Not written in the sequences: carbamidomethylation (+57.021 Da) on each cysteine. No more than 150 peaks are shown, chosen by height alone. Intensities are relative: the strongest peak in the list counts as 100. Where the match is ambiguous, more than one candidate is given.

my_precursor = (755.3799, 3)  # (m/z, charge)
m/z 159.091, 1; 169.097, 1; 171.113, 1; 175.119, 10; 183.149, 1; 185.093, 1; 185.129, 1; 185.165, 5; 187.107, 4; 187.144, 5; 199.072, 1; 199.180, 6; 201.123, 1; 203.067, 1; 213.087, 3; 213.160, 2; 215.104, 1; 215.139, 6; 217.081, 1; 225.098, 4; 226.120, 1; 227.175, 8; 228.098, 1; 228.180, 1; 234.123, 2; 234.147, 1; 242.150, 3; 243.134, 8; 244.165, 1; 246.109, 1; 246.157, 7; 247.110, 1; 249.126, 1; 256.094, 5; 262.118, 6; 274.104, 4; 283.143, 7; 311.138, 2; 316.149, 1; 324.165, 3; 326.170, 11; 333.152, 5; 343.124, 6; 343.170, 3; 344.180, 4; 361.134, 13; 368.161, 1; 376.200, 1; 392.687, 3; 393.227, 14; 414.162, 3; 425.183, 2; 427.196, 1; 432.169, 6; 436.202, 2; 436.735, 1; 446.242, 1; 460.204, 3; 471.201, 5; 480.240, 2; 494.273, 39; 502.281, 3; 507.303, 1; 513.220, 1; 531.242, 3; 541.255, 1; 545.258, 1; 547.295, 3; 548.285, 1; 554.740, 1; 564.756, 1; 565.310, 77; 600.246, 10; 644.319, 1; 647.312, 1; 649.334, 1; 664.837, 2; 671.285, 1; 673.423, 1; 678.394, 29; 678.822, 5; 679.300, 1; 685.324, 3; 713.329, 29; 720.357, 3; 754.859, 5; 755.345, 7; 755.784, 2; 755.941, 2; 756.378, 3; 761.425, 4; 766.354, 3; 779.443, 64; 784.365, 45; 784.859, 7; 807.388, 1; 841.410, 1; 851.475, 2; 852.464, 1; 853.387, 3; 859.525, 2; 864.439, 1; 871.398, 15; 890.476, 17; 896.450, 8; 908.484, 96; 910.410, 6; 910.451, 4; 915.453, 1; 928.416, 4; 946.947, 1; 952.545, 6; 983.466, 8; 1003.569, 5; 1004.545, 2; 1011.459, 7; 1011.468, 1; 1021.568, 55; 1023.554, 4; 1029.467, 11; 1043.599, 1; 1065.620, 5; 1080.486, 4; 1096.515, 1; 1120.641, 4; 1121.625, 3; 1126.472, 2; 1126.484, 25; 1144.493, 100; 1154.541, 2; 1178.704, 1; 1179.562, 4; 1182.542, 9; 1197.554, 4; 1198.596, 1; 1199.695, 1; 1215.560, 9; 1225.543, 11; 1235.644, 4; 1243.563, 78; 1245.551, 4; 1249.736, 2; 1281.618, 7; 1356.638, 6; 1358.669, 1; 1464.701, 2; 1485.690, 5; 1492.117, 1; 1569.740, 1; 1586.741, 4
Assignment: SHVM(ox)EIASGTDVIETLATFAR
ID confidence: secure, 99%
Next best: none
Modifications: oxidation on M4
Formula: C97H158N26O34S
Calculated mass: 2263.1154 Da
Precursor mass error: +1.1 ppm
Backbone bonds with an ion: 19 of 20
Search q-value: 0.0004
Residues whose order the peaks leave open: S1-H2
Peaks accounted for:
y1: 175.119
internal IA: 185.129
internal VI-CO: 185.165
internal DV-CO: 187.107
internal TL-CO: 187.144
internal TD-H2O: 199.072
internal VI: 213.160
internal DV: 215.104
internal TL: 215.139
internal TD: 217.081
b2: 225.098
internal SGT-H2O: 228.098
internal EI: 243.134
internal SGT: 246.109
y2: 246.157
internal VM(ox): 247.110
internal TF: 249.126
internal GTD-H2O: 256.094
internal GTD: 274.104
internal TDV: 316.149
b3: 324.165
internal IET-H2O: 326.170
internal IET: 344.180
internal SGTD: 361.134
y3-NH3: 376.200
b7++: 392.687
y3: 393.227
b8-H2O++: 427.196
b8++: 436.202
b4: 471.201
y4: 494.273
y9-H2O++: 502.281
y5-H2O: 547.295
y5-NH3: 548.285
y5: 565.310
b5: 600.246
b6-CH4SO: 649.334
y6: 678.394
b13++: 678.822
b6: 713.329
y7-H2O: 761.425
b7-H2O: 766.354
y7: 779.443
b7: 784.365
b16-H2O++: 841.410
b8-H2O: 853.387
b8: 871.398
y8-H2O: 890.476
y8: 908.484
b9-H2O: 910.410
b9: 928.416
y9-NH3: 1004.545
b10-H2O: 1011.459
y9: 1021.568
b10: 1029.467
y10: 1120.641
b11-H2O: 1126.484
b11: 1144.493
b12-CH4SO: 1179.562
a12: 1215.560
b12-H2O: 1225.543
b12: 1243.563
b13: 1356.638
b14: 1485.690
b15: 1586.741

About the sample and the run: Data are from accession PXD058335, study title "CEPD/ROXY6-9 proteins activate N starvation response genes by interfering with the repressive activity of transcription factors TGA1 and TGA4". The biological material was derived from Arabidopsis thaliana. The sample: strain: Col-0; material: root; treatment: biotin 150 µM, 1 h; extract: streptavidin pull-down of biotinylated proteins. Cleavage enzyme: trypsin. Source instrument: Q Exactive HF. Peaks come from MaxQuant's processed lists, in which most multiply charged fragments are given as 1+.